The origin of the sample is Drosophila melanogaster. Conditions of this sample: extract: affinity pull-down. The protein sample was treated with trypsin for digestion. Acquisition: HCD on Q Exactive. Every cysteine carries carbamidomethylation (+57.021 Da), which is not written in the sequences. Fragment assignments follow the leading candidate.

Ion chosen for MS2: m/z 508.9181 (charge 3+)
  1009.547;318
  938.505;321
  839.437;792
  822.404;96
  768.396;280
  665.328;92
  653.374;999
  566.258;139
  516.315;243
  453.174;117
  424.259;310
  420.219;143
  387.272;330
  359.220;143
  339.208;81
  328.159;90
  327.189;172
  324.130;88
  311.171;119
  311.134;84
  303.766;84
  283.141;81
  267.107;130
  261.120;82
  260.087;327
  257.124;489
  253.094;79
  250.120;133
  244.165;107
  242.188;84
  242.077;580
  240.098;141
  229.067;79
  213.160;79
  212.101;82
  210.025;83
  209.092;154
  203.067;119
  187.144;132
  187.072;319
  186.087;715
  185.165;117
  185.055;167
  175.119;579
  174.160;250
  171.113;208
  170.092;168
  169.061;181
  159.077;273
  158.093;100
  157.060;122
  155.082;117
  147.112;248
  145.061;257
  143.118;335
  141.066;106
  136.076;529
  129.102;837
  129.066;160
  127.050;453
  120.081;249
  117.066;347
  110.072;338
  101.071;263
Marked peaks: 175.119 [y1] | 387.272 [y3] | 516.315 [y4] | 653.374 [y5] | 327.189 [y5 2+] | 768.396 [y6] | 839.437 [y7] | 420.219 [y7 2+] | 938.505 [y8] | 1009.547 [y9] | 145.061 [b2] | 260.087 [b3] | 158.093 [y1-NH3] | 822.404 [y7-NH3] | 127.050 [b2-H2O] | 242.077 [b3-H2O] | 117.066 [a2] | 129.066 [internal AG] | 143.118 [internal AV-CO] | 159.077 [internal DA-CO] | 171.113 [internal AV] | 185.055 [internal SD-H2O] | 185.165 [internal LV-CO] | 186.087 [internal GQ] | 187.072 [internal DA] | 203.067 [internal SD] | 213.160 [internal LV] | 253.094 [internal DH] | 257.124 [internal AGQ] | 267.107 [internal HE] | 324.130 [internal ADH] | 328.159 [internal AGQA] | 453.174 [internal ADHE] | 101.071 [imm. Q] | 110.072 [imm. H]
Match: GSDAGQAVADHELVR (confident, 99%)
Modified residues: none | Chemical formula: C62H101N21O24 | Explained intensity: 68% | Backbone bonds with an ion: 10 of 14